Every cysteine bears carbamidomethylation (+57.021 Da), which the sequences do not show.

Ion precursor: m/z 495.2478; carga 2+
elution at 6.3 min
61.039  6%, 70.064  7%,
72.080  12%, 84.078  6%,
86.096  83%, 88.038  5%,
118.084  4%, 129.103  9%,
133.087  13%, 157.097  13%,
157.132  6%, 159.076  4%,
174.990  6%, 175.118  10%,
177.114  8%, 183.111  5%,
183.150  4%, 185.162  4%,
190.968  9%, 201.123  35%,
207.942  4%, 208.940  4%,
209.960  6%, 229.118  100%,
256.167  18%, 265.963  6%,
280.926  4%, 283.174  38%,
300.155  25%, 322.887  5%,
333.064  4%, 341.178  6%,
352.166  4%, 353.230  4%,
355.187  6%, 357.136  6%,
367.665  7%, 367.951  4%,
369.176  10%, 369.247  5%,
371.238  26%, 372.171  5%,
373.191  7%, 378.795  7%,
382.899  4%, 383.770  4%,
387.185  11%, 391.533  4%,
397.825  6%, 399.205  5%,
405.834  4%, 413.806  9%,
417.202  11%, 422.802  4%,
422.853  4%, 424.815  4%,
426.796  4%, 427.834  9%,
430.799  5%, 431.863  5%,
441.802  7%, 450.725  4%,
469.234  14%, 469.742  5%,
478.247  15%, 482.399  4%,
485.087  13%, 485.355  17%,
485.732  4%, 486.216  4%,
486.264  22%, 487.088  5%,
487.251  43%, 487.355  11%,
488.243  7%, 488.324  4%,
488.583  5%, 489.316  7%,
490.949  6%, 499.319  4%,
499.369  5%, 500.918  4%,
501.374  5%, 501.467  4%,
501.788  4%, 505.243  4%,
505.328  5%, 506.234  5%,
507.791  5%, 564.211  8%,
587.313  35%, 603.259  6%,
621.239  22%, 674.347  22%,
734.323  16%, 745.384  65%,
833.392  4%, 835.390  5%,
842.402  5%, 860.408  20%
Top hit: GVVLGGCGDR
How sure: fairly high, 95%
Other possibilities: none in contention
Mods: only the fixed ones; Matched intensity: 20%; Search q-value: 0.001
Assignments:
72.080,Imm-V
86.096,Imm-L/I
88.038,Imm-D
129.103,a2
157.097,b2
175.118,y1
256.167,b3
367.665,y7^2+
369.247,b4
417.202,y8^2+
564.211,y5
621.239,y6
734.323,y7
833.392,y8

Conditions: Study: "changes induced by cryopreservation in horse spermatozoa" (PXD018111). Species sampled: Equus caballus. Conditions of this sample: material: spermatozoa; method: UHPLC-Q-TOF MS/MS, positive mode. Proteins were proteolysed with trypsin. Fragmentation mode: CID.